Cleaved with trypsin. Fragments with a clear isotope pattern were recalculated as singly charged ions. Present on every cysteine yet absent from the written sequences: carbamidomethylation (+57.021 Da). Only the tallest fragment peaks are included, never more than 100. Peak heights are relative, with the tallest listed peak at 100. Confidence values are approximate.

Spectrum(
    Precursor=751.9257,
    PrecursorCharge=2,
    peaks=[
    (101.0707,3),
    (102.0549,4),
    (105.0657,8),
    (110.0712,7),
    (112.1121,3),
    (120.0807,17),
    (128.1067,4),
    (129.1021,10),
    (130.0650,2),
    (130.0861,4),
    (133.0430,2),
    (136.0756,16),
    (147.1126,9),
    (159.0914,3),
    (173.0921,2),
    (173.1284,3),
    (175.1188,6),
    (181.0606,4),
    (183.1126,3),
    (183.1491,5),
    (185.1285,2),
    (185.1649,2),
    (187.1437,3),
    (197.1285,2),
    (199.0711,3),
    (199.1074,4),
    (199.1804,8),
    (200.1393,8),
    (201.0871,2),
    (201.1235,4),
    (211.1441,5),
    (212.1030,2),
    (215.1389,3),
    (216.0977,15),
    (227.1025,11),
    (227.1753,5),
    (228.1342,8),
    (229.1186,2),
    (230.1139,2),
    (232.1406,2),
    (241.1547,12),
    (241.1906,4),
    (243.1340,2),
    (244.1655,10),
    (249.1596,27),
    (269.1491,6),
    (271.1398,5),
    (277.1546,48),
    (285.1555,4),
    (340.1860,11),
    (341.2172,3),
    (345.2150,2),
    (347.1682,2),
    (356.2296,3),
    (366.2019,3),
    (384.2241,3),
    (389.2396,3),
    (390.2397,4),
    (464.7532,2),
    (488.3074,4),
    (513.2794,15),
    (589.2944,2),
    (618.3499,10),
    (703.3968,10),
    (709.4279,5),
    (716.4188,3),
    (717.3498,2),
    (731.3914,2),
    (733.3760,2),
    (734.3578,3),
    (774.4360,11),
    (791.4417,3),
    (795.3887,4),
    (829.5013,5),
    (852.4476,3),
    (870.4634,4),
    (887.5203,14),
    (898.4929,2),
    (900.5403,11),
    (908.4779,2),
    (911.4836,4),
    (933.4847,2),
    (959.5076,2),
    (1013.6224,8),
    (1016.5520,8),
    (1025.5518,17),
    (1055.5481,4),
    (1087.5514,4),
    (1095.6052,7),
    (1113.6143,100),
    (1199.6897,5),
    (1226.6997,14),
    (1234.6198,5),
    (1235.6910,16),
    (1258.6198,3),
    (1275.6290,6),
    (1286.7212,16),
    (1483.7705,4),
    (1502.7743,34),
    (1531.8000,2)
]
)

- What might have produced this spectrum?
  YLLPELAGTSLTPK
Chance of being right: 99%
Runners-up: none

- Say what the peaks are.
  - imm E, 102.0549
- y1-H2O+, 129.1021
- y1-NH3+, 130.0861
- imm Y, 136.0756
- y1+, 147.1126
- AGT-H2O internal, 212.1030
- AGT internal, 230.1139
- y2+, 244.1655
- a2+, 249.1596
- b2+, 277.1546
- LPE internal, 340.1860
- y3+, 345.2150
- b3+, 390.2397
- y7+, 703.3968
- y8+, 774.4360
- y9+, 887.5203
- y11-H2O+, 1095.6052
- y11+, 1113.6143
- y12+, 1226.6997